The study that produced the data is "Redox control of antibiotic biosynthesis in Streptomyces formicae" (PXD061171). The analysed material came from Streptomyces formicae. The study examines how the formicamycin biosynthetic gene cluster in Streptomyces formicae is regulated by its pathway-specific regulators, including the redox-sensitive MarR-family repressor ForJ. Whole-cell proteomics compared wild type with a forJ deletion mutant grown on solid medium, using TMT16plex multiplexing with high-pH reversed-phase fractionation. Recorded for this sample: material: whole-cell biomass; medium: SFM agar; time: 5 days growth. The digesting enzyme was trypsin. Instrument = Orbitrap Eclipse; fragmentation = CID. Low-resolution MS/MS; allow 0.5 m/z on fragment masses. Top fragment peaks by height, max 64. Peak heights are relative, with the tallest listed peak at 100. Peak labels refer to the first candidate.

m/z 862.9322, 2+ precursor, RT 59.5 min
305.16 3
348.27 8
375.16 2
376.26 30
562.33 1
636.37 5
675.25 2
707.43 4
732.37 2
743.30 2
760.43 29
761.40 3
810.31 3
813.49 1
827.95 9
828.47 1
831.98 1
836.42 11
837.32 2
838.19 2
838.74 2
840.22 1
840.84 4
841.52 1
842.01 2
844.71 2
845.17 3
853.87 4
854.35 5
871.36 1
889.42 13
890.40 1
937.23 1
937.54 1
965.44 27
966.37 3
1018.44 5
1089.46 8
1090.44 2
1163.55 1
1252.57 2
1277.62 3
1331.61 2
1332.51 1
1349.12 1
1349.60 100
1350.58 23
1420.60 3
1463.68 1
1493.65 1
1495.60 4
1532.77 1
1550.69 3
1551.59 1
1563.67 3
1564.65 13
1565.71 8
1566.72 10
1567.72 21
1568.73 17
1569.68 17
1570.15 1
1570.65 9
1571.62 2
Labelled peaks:
| m/z | ion |
|---|---|
| 760.43 | y6 |
| 889.42 | y7 |
| 1018.44 | y8 |
| 1089.46 | y9 |
| 1252.57 | y10 |
| 1349.60 | y11 |
| 675.25 | y11^2 |
| 376.26 | b1 |
| 636.37 | b3 |
| 707.43 | b4 |
| 836.42 | b5 |
| 965.44 | b6 |
| 1163.55 | b8 |
| 1277.62 | b9 |
| 1463.68 | b10 |
| 1550.69 | b11 |
| 743.30 | y6-17 |
| 1331.61 | y11-18 |
| 1532.77 | b11-18 |
| 348.27 | a1 |
| 853.87 | prec-18^2 |
| 761.40 | y6 M+1 |
| 837.32 | b5 M+1 |
| 890.40 | y7 M+1 |
| 966.37 | b6 M+1 |
| 1090.44 | y9 M+1 |
| 1350.58 | y11 M+1 |
| 1551.59 | b11 M+1 |
Matches: {"[TMTpro]-APYAEEPTNWSR": "firm"}
Calculated mass: 1723.8490 Da
Matched intensity: 65%
Measured neutral mass: 1723.850 Da
Stretches of unproven order: P7-T8